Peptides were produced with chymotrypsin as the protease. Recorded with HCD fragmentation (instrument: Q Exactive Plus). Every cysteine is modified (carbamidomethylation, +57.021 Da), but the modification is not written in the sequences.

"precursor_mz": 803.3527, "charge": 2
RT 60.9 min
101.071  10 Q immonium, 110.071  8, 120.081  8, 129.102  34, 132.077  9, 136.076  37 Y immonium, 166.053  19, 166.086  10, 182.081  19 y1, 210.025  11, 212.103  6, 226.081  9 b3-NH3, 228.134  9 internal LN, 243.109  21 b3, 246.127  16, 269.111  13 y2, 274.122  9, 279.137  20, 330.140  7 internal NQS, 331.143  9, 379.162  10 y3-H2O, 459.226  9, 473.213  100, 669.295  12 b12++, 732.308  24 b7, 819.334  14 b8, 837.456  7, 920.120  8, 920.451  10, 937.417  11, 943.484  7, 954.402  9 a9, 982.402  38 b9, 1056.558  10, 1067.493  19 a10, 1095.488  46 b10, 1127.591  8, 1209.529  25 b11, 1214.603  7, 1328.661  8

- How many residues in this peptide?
  Number of residues: 14.

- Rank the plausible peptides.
  GGQRSMDSYLNQSY
Estimated confidence: high

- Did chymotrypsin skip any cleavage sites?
  Yes, 2: after Y9 and L10.

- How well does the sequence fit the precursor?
  Referenced to the computed m/z of 803.3517, the error is +1.2 ppm.

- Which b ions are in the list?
  b3, b7, b8, b9, b10, b11 and b12.

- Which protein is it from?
  DBIRD complex subunit ZNF326 (ZNF326, Q5BKZ1), residues 44 to 57.